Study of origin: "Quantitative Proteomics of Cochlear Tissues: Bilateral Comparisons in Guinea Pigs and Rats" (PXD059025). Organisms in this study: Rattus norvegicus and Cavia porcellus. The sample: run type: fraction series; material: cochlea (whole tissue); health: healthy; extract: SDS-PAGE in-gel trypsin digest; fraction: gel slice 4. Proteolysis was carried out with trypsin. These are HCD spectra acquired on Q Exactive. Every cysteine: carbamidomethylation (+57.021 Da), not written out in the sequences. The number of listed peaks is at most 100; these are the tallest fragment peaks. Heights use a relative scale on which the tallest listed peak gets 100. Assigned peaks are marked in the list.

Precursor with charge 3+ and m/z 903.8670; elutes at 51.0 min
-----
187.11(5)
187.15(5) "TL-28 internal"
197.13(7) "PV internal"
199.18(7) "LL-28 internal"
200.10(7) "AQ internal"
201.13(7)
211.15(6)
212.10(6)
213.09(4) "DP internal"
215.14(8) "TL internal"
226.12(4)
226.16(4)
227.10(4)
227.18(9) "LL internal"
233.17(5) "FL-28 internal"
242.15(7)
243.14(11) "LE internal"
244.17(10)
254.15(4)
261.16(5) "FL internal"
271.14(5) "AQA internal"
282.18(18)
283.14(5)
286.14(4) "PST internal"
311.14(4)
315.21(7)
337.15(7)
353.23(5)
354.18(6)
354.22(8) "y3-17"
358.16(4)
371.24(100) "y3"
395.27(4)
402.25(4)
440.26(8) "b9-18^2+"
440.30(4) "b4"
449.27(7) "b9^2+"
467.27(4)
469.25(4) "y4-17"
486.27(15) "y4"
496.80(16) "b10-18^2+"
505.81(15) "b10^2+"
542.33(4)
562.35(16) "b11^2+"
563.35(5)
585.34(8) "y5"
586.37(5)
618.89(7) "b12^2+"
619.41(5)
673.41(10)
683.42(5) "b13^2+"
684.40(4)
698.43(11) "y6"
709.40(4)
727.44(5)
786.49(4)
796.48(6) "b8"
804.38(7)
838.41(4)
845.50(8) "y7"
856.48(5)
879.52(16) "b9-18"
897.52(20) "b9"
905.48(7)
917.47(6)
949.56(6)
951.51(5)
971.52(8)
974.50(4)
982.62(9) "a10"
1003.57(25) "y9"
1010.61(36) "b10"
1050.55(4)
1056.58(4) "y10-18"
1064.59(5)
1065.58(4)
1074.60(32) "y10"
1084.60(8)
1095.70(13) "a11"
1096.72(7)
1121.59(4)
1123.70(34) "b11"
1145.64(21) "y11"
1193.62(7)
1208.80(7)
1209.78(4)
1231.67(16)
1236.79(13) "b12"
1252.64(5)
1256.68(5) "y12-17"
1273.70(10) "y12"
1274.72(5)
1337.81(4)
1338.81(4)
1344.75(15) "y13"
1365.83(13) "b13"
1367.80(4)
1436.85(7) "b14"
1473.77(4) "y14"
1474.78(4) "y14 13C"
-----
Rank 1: GLLRPSTATLLLEAQAATGFLVDPVR
Confidence: good
Modified residues: none | Chemical formula: C122H205N33O36 | Calculated monoisotopic mass: 2708.5225 Da | Precursor error: +20.9 ppm | Explained intensity: 66% | Neutral mass: 2708.579 Da | Order not shown by the fragments: G1-R4, P5-A8, T18-G19, P24-R26